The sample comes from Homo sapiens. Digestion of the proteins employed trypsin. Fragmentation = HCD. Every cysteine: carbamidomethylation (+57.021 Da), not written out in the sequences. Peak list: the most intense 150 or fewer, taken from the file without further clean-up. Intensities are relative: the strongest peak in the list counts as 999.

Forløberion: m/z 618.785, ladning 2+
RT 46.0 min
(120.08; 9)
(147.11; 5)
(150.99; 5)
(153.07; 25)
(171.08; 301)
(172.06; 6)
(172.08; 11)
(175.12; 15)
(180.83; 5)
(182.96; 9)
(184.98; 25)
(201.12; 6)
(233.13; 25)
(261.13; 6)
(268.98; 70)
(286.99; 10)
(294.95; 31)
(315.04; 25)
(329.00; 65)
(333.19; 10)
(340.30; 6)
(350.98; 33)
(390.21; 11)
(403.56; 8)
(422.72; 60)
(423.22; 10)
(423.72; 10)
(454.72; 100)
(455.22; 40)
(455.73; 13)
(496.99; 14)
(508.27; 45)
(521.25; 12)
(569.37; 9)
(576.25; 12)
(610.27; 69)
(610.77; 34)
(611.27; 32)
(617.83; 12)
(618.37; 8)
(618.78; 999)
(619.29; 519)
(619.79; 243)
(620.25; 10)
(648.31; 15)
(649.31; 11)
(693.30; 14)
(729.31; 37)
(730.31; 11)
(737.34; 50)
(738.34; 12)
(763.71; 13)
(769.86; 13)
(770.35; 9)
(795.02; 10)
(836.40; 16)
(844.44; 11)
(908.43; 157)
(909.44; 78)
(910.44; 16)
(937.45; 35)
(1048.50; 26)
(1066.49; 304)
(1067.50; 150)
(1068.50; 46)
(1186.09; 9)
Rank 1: (+42.01)-QETVNDFWR, secure, 99%
Formula: C55H77N15O18; Calculated mass: 1235.5571 Da; Share of listed intensity explained: 73%; Protein match: Receptor-type tyrosine-protein phosphatase epsilon (PTPRE, P23469); Location: 212-220; Taxon: Homo sapiens; Neutral mass: 1235.555 Da
Peaks accounted for:
mz,ion
175.12,y1
508.27,y3
737.34,y5
836.40,y6
937.45,y7
1066.49,y8
171.08,b1
729.31,b6
610.27,precursor-NH3(2+)
618.78,precursor(2+)
201.12,int(TV)
120.08,imm. F
172.08,b1+i
610.77,precursor-NH3(2+)+i
611.27,precursor-NH3(2+)+2i
619.29,precursor(2+)+i
619.79,precursor(2+)+2i
730.31,b6+i
738.34,y5+i
1067.50,y8+i
1068.50,y8+2i